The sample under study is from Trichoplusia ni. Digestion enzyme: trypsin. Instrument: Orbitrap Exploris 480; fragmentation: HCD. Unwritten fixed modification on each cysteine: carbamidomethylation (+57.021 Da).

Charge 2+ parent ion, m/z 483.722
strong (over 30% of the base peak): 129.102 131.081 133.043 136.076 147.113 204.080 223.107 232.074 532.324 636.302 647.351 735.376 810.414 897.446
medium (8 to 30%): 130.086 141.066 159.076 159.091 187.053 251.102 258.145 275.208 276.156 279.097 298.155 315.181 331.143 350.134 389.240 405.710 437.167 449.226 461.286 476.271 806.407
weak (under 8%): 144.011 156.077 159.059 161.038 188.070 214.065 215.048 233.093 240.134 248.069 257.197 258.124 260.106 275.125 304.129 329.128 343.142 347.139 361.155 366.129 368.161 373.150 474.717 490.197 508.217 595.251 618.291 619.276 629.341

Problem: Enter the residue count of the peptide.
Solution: 8 amino acid residues.

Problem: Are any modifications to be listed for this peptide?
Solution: No modifications to list.

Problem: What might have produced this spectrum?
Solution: CAVCSLEK - almost certain

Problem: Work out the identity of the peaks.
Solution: 129.102 y1-H2O+, 130.086 y1-NH3+, 133.043 a1+, 147.113 y1+, 204.080 a2+, 214.065 b2-H2O+, 232.074 b2+, 258.145 y2-H2O+, 276.156 y2+, 329.128 internal VCS-H2O, 331.143 b3+, 343.142 internal CSL-H2O, 347.139 internal VCS, 361.155 internal CSL, 389.240 y3+, 474.717 prec-H2O++, 476.271 y4+, 490.197 internal CSLE, 618.291 y5-H2O+, 619.276 y5-NH3+, 636.302 y5+, 735.376 y6+, 806.407 y7+

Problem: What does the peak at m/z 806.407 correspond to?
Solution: m/z 806.407 is y7+: the last 7 residues (AVCSLEK), charge 1+.

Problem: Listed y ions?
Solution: y1, y2, y3, y4, y5, y6 and y7.